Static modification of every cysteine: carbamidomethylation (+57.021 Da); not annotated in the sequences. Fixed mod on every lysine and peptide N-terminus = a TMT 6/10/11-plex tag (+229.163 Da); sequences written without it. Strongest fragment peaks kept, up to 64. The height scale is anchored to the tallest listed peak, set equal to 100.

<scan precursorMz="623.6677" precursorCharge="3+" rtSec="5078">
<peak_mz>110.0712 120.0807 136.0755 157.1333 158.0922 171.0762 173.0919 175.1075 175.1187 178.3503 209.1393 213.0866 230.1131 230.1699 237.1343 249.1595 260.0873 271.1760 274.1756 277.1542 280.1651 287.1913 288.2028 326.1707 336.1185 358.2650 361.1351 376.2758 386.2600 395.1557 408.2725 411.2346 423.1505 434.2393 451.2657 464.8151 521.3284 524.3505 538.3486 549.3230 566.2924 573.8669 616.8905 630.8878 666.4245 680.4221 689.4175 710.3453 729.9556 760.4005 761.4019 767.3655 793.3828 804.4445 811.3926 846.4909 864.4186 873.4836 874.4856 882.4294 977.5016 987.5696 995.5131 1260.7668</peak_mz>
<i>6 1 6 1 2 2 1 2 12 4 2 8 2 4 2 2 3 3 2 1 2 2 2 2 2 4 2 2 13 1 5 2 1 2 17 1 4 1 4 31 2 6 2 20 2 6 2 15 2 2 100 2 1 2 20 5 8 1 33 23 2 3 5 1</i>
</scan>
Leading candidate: GVYPDLLATSGDYLR
Reliability: 0.99
Alternative assignments: none in contention
Chemical formula: C82[13C]4H134N19[15N]O26 | Monoisotopic mass: 1867.9883 Da | Precursor error: -3.7 ppm | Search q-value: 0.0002 | Measured neutral mass: 1867.981 Da | Residues whose order the peaks leave open: P4-D5, S10-G11
Peak annotations:
136.0755,immonium Y
158.0922,y1-NH3
173.0919,int. AT
175.1187,y1
213.0866,int. PD
230.1699,intact tag
249.1595,int. YL-CO
260.0873,int. SGD
271.1760,y2-NH3
277.1542,int. YL
287.1913,b1
288.2028,y2
326.1707,int. PDL
336.1185,int. GDY
358.2650,a2
361.1351,int. TSGD
386.2600,b2
423.1505,int. SGDY
434.2393,y3-NH3
451.2657,y3
521.3284,a3
549.3230,b3
566.2924,y4
710.3453,y6
761.4019,b5
793.3828,y7-H2O
811.3926,y7
846.4909,a6
864.4186,y8-H2O
874.4856,b6
882.4294,y8
977.5016,y9-H2O
987.5696,b7
995.5131,y9

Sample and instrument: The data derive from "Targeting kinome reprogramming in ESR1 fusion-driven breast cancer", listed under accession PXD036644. The study's record names Homo sapiens and Mus musculus. Sample conditions: material: patient-derived xenograft tumor; clinical group: ER-positive breast cancer; fraction: 05. The proteins underwent trypsin digestion. Instrument = LTQ Orbitrap; fragmentation = HCD.